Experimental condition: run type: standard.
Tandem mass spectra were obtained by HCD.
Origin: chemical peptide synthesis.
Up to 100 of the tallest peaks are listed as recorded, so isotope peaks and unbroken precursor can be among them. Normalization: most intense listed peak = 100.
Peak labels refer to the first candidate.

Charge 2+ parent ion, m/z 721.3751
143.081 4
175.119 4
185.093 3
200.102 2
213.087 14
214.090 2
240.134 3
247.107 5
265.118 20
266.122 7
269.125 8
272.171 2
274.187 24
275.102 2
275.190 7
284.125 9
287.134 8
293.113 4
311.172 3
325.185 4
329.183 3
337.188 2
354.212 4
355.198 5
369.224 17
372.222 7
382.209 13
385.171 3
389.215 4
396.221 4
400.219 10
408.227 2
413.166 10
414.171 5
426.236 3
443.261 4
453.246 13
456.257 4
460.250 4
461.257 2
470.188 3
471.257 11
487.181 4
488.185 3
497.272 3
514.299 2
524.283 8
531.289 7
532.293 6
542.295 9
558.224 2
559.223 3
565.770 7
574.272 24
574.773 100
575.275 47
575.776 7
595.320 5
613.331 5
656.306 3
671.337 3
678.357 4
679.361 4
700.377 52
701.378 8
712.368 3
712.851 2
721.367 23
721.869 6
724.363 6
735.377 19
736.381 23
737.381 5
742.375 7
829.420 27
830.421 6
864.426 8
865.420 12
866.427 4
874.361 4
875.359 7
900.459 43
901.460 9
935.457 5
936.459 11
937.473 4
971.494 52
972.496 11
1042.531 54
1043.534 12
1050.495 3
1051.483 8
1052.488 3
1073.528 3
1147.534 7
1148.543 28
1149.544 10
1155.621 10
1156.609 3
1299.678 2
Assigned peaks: 143.081: b2+, 175.119: y1+, 185.093: internal SP, 200.102: b3+, 269.125: b4-H2O+, 272.171: y2+, 287.134: b4+, 329.183: internal AGSL, 369.224: y3+, 372.222: a5+, 382.209: b5-H2O+, 400.219: b5+, 443.261: a6+, 453.246: b6-H2O+, 456.257: y4+, 471.257: b6+, 514.299: a7+, 524.283: b7-H2O+, 542.295: b7+, 595.320: b8-H2O+, 613.331: b8+, 700.377: y6+, 701.378: y6+ isotope, 712.368: p-H2O++, 724.363: b9-H2O+, 742.375: b9+, 829.420: y7+, 830.421: y7+ isotope, 900.459: y8+, 901.460: y8+ isotope, 971.494: y9+, 972.496: y9+ isotope, 1042.531: y10+, 1043.534: y10+ isotope, 1073.528: b12+, 1155.621: y11+, 1299.678: y13+
Assignment: AAGSLAAAEPFSPPR (very high)
Molecular formula: C64H100N18O20
Precursor error: -0.3 ppm
Cleavages seen: 12 of 14
Precursor neutral mass: 1440.736 Da